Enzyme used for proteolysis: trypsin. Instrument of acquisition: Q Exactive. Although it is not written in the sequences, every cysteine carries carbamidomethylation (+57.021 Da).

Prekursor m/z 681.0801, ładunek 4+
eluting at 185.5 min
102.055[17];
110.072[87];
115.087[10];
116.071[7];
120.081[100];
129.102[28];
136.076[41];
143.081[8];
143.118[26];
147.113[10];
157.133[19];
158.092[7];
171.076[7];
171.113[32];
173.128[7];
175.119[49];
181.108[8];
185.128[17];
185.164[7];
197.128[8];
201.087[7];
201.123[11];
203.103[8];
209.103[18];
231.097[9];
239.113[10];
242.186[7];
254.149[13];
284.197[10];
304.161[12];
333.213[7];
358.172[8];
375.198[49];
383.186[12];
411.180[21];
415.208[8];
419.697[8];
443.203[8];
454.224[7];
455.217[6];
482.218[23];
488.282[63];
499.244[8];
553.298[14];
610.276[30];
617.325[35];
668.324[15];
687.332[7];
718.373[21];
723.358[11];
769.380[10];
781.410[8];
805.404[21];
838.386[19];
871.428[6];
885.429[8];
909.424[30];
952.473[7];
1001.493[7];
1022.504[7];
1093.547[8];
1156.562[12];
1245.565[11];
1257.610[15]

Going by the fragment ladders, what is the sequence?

The precursor is at m/z 681.0801, its charge is 4+, and its neutral mass is 2720.291 Da.

y series, C-terminal end first, starting from the mass of water plus a proton (19.018):
y1 175.119: +156.101 = R
y2 304.161: +129.042 = E
y3 375.198: +71.037 = A
y4 488.282: +113.084 = L/I
y5 617.325: +129.043 = E
y6 718.373: +101.048 = T
y7 805.404: +87.031 = S
y8 952.473: +147.069 = F
y10 1156.562: +204.089 = a mass that would fit F + G
y11 1257.610: +101.048 = T
Taking the last y ion from MH+ leaves 1463.69 = a stretch that the mass alone does not identify

Starting from a proton (1.007), the b series reads from the N-terminus:
b2 143.081: +142.074 = perhaps A + A
b4 411.180: +268.099 = a mass that would fit H + M
b5 482.218: +71.038 = A
b6 610.276: +128.058 = Q
b7 723.358: +113.082 = L/I
b8 838.386: +115.028 = D
b9 909.424: +71.038 = A
b10 1022.504: +113.080 = L/I
b11 1093.547: +71.043 = A

The complement of y 1257.610 lies 371.15 from b 1093.547: a stretch that the mass alone does not identify

What the steps support is [142.074][268.099]AQLDALA[371.15]T[204.089]FSTELAER; they leave the rest open. I and L are not distinguished.

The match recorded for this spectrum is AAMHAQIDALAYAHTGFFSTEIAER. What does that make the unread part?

The gap of 142.074 is AA, calculated 142.074.
The gap of 268.099 is MH, calculated 268.099.
The gap of 371.15 is YAH, calculated 371.159.
The gap of 204.089 is GF, calculated 204.090.
Peptide mass: 2720.302 Da (calculated).

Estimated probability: 0.99
Matched peaks: 102.055 imm E | 110.072 imm H | 115.087 a2 | 120.081 imm F | 136.076 imm Y | 143.081 b2 | 157.133 internal AL-CO | 158.092 y1-NH3 | 175.119 y1 | 181.108 internal HA-CO | 185.128 internal AL | 201.087 internal AE | 203.103 internal TE-CO | 209.103 internal HA | 231.097 internal TE | 239.113 internal HT | 304.161 y2 | 358.172 y3-NH3 | 375.198 y3 | 383.186 a4 | 411.180 b4 | 419.697 b8 2+ | 443.203 internal AYAH | 454.224 a5 | 455.217 b9 2+ | 482.218 b5 | 488.282 y4 | 610.276 b6 | 617.325 y5 | 718.373 y6 | 723.358 b7 | 805.404 y7 | 838.386 b8 | 885.429 b17 2+ | 909.424 b9 | 952.473 y8 | 1022.504 b10 | 1093.547 b11 | 1156.562 y10 | 1257.610 y11
Probable co-eluting peptide: VAIATVLKDEGYIDGYSVK, 3+, precursor 681.03. Ions: 147.113 y1 | 171.113 b2 | 284.197 b3 | 333.213 y3 | 553.298 y5 | 668.324 y6 | 781.410 y7 | 1001.493 y9 | 1245.565 y11